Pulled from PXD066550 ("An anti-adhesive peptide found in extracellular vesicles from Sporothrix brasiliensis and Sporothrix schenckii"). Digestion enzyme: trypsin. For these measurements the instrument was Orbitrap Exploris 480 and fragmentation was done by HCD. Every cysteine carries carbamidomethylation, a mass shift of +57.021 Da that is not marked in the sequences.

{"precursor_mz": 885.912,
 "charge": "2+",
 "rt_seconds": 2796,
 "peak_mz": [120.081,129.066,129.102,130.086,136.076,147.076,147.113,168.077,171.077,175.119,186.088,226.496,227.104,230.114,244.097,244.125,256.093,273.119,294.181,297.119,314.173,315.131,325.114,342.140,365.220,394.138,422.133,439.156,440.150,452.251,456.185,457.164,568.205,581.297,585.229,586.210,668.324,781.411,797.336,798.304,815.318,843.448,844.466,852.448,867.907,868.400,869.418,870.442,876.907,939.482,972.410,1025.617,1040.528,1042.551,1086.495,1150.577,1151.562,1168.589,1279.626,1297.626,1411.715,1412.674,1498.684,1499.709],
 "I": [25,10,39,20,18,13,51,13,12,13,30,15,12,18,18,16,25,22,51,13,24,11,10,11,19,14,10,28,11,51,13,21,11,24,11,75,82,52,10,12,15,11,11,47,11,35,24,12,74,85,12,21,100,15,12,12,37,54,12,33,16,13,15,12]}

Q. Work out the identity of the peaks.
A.
m/z 120.08: F immonium
m/z 129.10: y1-H2O
m/z 130.09: y1-NH3
m/z 147.11: y1
m/z 168.08: b2-H2O
m/z 186.09: b2
m/z 230.11: int QT
m/z 256.09: b3-NH3
m/z 273.12: b3
m/z 294.18: y2
m/z 342.14: b4-H2O
m/z 365.22: y3
m/z 452.25: y4
m/z 456.19: b5-H2O
m/z 457.16: b5-NH3
m/z 581.30: y5
m/z 585.23: b6-H2O
m/z 586.21: b6-NH3
m/z 668.32: y6
m/z 781.41: y7
m/z 815.32: b8-NH3
m/z 852.45: y8
m/z 876.91: parent-H2O++
m/z 939.48: y9
m/z 972.41: b10-H2O
m/z 1040.53: y10
m/z 1150.58: y11-H2O
m/z 1151.56: y11-NH3
m/z 1168.59: y11
m/z 1279.63: y12-H2O
m/z 1297.63: y12

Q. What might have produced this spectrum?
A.
#1 QGSSNEQTSALSESAFK 99%